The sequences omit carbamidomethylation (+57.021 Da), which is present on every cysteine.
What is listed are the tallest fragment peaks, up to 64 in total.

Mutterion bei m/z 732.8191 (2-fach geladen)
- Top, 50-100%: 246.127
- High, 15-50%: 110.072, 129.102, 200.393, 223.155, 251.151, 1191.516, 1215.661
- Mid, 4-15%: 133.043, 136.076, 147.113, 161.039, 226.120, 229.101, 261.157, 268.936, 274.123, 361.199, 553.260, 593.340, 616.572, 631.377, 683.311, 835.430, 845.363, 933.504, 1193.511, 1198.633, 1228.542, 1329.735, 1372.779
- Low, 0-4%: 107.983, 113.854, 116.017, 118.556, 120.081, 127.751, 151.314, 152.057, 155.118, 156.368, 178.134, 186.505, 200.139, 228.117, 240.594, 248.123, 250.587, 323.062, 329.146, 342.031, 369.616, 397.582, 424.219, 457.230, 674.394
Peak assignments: 147.11 [y1], 261.16 [y2], 424.22 [y3], 553.26 [y4], 845.36 [y6], 1191.52 [y10], 274.12 [b2], 129.10 [y1-H2O], 133.04 [a1], 246.13 [a2], 136.08 [Y immonium]
Leading candidate: CIGSTTYEEYNK
Assignment confidence: 0.99
Not ruled out: none
Modifications: only the fixed ones
Formula: C62H93N15O24S
Monoisotopic mass: 1463.6239 Da
Precursor error: -0.1 ppm
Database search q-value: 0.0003
Protein: ATP-dependent Clp protease ATP-binding subunit ClpA (clpA, A0A0B7GUL5)
Position in protein: 355-366

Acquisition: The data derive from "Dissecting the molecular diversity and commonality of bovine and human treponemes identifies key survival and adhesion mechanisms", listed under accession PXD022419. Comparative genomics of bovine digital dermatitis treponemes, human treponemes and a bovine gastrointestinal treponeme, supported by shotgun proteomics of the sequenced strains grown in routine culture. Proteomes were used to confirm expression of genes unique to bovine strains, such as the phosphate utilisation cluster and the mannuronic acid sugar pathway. Conditions of this sample: organism: Treponema phagedenis; material: cell pellet. The enzyme used for digestion was trypsin. The spectra were recorded on Q Exactive.